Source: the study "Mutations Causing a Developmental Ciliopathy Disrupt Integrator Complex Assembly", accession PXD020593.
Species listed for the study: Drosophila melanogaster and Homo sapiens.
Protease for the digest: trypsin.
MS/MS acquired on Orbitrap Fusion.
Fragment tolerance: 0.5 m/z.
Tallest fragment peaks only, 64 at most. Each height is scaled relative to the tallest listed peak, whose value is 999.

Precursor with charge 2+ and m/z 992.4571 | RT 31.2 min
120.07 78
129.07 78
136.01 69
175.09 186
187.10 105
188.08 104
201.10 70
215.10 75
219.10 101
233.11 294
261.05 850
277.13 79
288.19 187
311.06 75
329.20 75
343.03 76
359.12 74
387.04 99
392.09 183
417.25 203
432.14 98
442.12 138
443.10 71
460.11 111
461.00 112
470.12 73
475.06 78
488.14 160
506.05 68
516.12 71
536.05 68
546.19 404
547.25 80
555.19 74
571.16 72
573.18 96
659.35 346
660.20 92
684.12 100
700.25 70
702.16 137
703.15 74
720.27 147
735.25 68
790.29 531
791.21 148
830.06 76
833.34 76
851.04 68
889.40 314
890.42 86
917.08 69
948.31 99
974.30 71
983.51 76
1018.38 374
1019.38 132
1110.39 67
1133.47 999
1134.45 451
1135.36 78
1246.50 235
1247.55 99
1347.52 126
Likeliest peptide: MEMSGTTIDEVMIEEIR
Certainty: high
Modified residues: none | Monoisotopic mass: 1982.8999 Da | Bond coverage: 14 of 16 | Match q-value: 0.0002 | From protein: E3 ubiquitin-protein ligase Bre1 (Bre1, Q9VRP9) | Protein's organism: Drosophila melanogaster | Neutral mass: 1982.900 Da
Fragment ions: 175.09 y1, 288.19 y2, 417.25 y3, 546.19 y4, 659.35 y5, 790.29 y6, 889.40 y7, 1018.38 y8, 1133.47 y9, 1246.50 y10, 1347.52 y11, 261.05 b2, 392.09 b3, 536.05 b5, 461.00 b4-H2O, 720.27 b7-H2O, 833.34 b8-H2O, 948.31 b9-H2O, 233.11 a2, 983.51 precursor-H2O++, 547.25 y4 isotope, 660.20 y5 isotope, 791.21 y6 isotope, 890.42 y7 isotope, 1019.38 y8 isotope, 1134.45 y9 isotope, 1247.55 y10 isotope